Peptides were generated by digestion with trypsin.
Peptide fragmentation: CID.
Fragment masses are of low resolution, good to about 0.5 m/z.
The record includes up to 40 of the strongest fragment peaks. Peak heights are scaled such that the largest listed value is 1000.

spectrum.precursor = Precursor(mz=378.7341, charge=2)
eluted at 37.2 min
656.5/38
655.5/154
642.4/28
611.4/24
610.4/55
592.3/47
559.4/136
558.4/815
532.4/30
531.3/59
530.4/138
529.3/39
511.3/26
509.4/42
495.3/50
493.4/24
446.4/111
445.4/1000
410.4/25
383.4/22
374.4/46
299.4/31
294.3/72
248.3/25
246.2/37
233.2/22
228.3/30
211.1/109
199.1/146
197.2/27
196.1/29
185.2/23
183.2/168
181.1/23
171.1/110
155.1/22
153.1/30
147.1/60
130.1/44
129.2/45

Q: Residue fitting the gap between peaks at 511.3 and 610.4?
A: Gap of 99.1 observed, consistent with residue mass 99.1 for valine (V).

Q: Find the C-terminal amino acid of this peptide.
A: That is lysine (K).

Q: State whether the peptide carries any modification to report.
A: The answer is no.

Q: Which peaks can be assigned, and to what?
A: y(1)+ +K (147.1) | y(2)+ +V (246.2) | y(4)+ +GA (374.4) | y(5)+ +A (445.4) | y(6)+ +I (558.4) | y(7)+ +P (655.5) | b(2)+ +TP (199.1) | b(4)+ +IA (383.4) | b(6)+ +GA (511.3) | b(7)+ +V (610.4) | y(1)-H2O+ (129.2) | y(2)-H2O+ (228.3) | b(2)-H2O+ (181.1) | b(3)-H2O+ (294.3) | b(6)-H2O+ (493.4) | b(7)-H2O+ (592.3) | a(2)+ (171.1) | y(5)+ 13C (446.4) | y(6)+ 13C (559.4) | b(7)+ 13C (611.4) | y(7)+ 13C (656.5)

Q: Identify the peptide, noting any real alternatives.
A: {"TPIAGAVK": "near certain, 99%"}